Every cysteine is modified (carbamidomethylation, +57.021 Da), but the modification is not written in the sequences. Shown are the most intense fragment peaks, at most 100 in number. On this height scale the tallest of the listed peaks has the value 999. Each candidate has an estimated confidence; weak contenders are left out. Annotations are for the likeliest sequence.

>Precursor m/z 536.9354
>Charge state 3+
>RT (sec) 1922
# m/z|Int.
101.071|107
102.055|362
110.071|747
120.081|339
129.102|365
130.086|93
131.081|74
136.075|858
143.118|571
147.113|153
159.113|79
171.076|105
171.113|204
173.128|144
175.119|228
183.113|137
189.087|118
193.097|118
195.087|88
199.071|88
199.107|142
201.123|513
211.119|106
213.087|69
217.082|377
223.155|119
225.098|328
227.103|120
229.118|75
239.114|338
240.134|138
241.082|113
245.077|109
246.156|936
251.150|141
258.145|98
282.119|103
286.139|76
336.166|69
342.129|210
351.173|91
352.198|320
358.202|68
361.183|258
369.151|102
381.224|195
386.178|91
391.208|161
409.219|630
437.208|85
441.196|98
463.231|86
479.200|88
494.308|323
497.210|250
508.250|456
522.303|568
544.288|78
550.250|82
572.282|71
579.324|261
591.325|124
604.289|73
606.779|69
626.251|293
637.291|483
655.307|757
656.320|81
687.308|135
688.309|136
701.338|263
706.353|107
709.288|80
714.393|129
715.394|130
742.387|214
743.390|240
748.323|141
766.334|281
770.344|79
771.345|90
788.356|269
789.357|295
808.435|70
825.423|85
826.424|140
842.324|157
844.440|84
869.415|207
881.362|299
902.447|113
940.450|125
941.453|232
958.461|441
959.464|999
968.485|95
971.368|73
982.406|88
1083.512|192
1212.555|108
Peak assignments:
102.055 → immonium E
129.102 → y1-H2O
130.086 → y1-NH3
136.075 → immonium Y
147.113 → y1
173.128 → a2
183.113 → b2-H2O
201.123 → b2
437.208 → y11+++
463.231 → y4
591.325 → y5
606.779 → y10++
655.307 → y11++
706.353 → y6
869.415 → y7
968.485 → y8
1083.512 → y9
1212.555 → y10
Ranking:
1. ISVPEDVYDKGCVK: 99%
Modifications: only the fixed ones | Formula: C70H113N17O24S | Calculated mass: 1607.7865 Da | Precursor mass error: -1.3 ppm | Intensity explained: 21% | Cleavages seen: 10 of 13 | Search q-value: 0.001 | Precursor neutral mass: 1607.784 Da

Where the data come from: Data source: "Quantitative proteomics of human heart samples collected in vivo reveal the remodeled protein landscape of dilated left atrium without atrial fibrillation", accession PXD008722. Sampled organism(s): Homo sapiens. Conditions of this sample: material: right atrium biopsy; clinical group: mitral valve regurgitation; fraction: 4. The enzyme used for digestion was trypsin. Setup: Q Exactive, HCD.